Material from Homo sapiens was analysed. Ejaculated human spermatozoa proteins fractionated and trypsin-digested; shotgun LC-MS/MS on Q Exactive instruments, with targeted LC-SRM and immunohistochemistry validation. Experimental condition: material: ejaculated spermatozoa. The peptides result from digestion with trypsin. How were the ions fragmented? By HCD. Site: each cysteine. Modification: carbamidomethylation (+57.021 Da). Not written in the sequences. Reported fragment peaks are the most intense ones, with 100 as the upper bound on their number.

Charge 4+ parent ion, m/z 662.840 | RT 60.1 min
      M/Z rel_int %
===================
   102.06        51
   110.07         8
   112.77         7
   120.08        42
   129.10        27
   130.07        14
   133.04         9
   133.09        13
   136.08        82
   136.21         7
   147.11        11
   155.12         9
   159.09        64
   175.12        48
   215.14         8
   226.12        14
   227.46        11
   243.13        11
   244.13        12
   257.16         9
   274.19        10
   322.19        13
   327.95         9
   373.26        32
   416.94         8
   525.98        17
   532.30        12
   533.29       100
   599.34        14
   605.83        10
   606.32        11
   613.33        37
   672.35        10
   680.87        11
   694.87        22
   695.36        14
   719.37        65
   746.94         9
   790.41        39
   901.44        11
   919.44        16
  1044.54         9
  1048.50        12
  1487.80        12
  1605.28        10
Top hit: DKLLELHVNYYVLEEAWCVVR (confidence 90%)
Modified residues: only the fixed ones
Taxon: Homo sapiens
Neutral mass: 2647.331 Da
Order not shown by the fragments: D1-K2, L3-E5, L6-Y10
Fragment assignments: 102.06 -> E immonium, 110.07 -> H immonium, 133.04 -> C(cam) immonium, 136.08 -> Y immonium, 159.09 -> W immonium, 175.12 -> y1, 226.12 -> b2-H2O, 244.13 -> b2, 257.16 -> y2-NH3, 274.19 -> y2, 373.26 -> y3, 533.29 -> y4, 599.34 -> b5, 613.33 -> b10++, 694.87 -> b11++, 719.37 -> y5, 790.41 -> y6, 901.44 -> y7-H2O, 919.44 -> y7, 1048.50 -> y8, 1487.80 -> b12